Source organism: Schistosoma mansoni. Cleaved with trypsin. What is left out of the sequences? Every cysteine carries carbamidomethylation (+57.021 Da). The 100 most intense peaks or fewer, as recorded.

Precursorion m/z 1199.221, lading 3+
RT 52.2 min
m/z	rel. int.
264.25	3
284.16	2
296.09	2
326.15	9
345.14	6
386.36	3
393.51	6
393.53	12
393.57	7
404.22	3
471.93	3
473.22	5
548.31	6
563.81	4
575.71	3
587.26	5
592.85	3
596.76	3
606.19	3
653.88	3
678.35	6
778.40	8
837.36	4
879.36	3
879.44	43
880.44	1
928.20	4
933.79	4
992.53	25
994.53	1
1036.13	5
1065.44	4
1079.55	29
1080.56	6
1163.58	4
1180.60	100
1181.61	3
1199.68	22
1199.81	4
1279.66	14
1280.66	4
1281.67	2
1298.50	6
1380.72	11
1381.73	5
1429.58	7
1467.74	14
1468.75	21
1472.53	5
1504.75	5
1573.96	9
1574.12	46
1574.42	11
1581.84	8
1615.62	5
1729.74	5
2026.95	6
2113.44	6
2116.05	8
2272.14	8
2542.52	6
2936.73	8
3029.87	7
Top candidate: STHFNSYNNSYNQNTNELSTVTSLTTENSSIK - fairly confident
Modified residues: none
Formula: C150H231N43O60
Share of listed intensity explained: 58%
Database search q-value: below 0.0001
From protein: Putative brefeldin A-inhibited guanine nucleotide-exchange protein (A0A3Q0KMF2)
Residues: 1178-1209
Organism: Schistosoma mansoni
Neutral mass: 3594.641 Da
Stretches of unproven order: S1-H3, S6-Y7, S10-N12, Q13-L18, T26-E27, N28-K32
Explained peaks: 548.31 y5, 778.40 y7, 879.44 y8, 992.53 y9, 1079.55 y10, 1180.60 y11, 1279.66 y12, 1380.72 y13, 1467.74 y14, 326.15 b3, 473.22 b4, 587.26 b5, 837.36 b7, 1065.44 b9, 1429.58 b12, 1163.58 y11-NH3, 1298.50 b11-NH3, 345.14 internal TNE, 880.44 y8 M+1, 1080.56 y10 M+1, 1181.61 y11 M+1, 1280.66 y12 M+1, 1281.67 y12 M+2, 1381.73 y13 M+1, 1468.75 y14 M+1